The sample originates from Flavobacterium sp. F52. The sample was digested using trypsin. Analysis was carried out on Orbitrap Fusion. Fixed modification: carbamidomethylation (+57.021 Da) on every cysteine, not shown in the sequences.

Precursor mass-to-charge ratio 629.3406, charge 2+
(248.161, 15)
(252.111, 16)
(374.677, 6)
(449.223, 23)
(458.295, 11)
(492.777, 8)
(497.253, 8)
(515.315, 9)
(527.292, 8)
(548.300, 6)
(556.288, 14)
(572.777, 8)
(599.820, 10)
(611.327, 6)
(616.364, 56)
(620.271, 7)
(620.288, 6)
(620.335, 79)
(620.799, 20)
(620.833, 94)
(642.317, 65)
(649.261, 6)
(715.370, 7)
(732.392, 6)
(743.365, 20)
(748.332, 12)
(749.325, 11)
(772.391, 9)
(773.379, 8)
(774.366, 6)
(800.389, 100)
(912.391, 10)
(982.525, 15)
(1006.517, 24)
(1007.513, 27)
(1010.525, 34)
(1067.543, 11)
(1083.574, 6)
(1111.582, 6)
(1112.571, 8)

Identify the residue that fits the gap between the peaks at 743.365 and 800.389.
The match is glycine (G): gap 57.024, residue mass 57.021.

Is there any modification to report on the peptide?
Modifications to report: none.

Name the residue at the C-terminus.
That is lysine (K).

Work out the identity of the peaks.
- y_2, 248.161
- y_4, 458.295
- y_5, 515.315
- y_6, 616.364
- b_4, 527.292
- b_5, 642.317
- b_6, 743.365
- b_7, 800.389
- b_8++, 449.223
- b_9, 1010.525
- b_10, 1111.582
- b_10++, 556.288
- b_9-NH3++, 497.253
- a_6, 715.370
- a_7, 772.391
- a_9, 982.525
- a_10, 1083.574
- prec-H2O++, 620.335
- prec-NH3++, 620.833

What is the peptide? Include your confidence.
QRIEDTGPLTK
Confidence: 99%